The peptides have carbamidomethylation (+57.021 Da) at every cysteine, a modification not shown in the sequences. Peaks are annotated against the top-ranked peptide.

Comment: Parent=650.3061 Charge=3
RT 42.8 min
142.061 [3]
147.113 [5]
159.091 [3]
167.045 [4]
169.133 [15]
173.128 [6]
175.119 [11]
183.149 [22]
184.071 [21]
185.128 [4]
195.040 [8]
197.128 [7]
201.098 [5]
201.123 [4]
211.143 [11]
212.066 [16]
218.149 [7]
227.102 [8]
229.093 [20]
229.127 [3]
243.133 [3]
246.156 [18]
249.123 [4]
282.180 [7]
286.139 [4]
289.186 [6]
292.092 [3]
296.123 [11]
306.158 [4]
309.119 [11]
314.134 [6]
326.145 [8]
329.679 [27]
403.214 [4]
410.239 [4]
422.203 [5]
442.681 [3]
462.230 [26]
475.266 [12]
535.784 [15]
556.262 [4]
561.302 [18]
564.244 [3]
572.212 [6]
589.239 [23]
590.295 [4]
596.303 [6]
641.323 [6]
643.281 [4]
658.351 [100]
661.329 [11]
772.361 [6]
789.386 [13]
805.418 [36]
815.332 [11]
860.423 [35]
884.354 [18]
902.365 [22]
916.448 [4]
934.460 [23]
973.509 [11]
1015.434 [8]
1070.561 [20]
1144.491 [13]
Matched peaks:
- 175.119: y1
- 246.156: y2
- 462.230: y4
- 561.302: y5
- 658.351: y6
- 329.679: y6++
- 805.418: y7
- 403.214: y7++
- 934.460: y8
- 589.239: b5
- 815.332: b7
- 902.365: b8
- 1144.491: b10
- 229.127: y2-NH3
- 641.323: y6-NH3
- 916.448: y8-H2O
- 227.102: b2-NH3
- 572.212: b5-NH3
- 884.354: b8-H2O
- 442.681: b8-H2O++
- 169.133: internal PV-CO
- 173.128: internal SI-CO
- 197.128: internal PV
- 201.123: internal SI
- 243.133: internal IE
- 296.123: internal PES-H2O
- 314.134: internal PES
- 556.262: internal PESIE
What it could be:
1) KDNCAPESIEFPVSEAR	99%
Modifications: only the fixed ones; Calculated mass: 1947.8996 Da; Matched intensity: 57%; Backbone bonds with an ion: 10 of 16; Measured neutral mass: 1947.896 Da; Stretches of unproven order: K1-A5, P6-E7, S14-E15

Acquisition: Species: Homo sapiens. Conditions of this sample: clinical group: rheumatoid arthritis; material: CD14+ monocytes; treatment: tocilizumab; time: 4 months; method: LC-MS/MS Q Exactive. Fragmentation used: HCD.